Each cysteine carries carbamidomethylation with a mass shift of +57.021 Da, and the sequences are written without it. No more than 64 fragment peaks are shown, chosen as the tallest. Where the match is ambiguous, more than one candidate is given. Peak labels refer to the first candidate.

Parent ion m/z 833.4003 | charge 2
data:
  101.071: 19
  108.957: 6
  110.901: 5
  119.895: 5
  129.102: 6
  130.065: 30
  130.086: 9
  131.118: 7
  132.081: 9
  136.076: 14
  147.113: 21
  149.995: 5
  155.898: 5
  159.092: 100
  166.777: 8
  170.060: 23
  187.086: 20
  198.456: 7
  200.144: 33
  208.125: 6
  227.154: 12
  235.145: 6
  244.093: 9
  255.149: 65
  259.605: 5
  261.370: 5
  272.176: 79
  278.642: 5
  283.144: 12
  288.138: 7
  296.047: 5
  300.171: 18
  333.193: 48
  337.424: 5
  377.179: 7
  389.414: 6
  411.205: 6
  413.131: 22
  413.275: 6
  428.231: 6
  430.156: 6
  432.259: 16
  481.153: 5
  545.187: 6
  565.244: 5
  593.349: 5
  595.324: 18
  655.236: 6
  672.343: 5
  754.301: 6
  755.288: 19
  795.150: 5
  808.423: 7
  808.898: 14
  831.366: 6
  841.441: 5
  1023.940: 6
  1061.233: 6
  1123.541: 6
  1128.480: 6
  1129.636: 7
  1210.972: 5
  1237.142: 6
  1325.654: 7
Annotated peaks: {"147.113": "y(1)+ +K", "333.193": "y(2)+ +W", "432.259": "y(3)+ +V", "595.324": "y(4)+ +Y", "1123.541": "y(9)+", "300.171": "b(2)+ +WL", "428.231": "b(3)+ +Q", "129.102": "y(1)-H2O+", "130.086": "y(1)-NH3+", "411.205": "b(3)-NH3+", "272.176": "a(2)+", "244.093": "internal QD", "377.179": "internal NVY", "430.156": "internal QDN[Deamidated]A", "101.071": "imm(Q)", "136.076": "imm(Y)", "159.092": "imm(W)"}
Matches:
* WLQDN[Deamidated]AENVYVWK (confidence 0.85)
* WLQDNAEN[Deamidated]VYVWK (confidence 0.15)
Precursor mass error: +1.5 ppm
Intensity explained: 45%
Backbone bonds with an ion: 7 of 12
Neutral mass: 1664.786 Da
Stretches of unproven order: W1-L2, N5-V9

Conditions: The sample analysed here came from Homo sapiens. Sample details: clinical group: histologically normal; time: adult; material: platelets; extract: basic reversed-phase peptide fractionation; method: basic reversed-phase fractionation, LTQ Orbitrap Velos; fraction: 25. Protease: trypsin. Precursor fragmentation: HCD.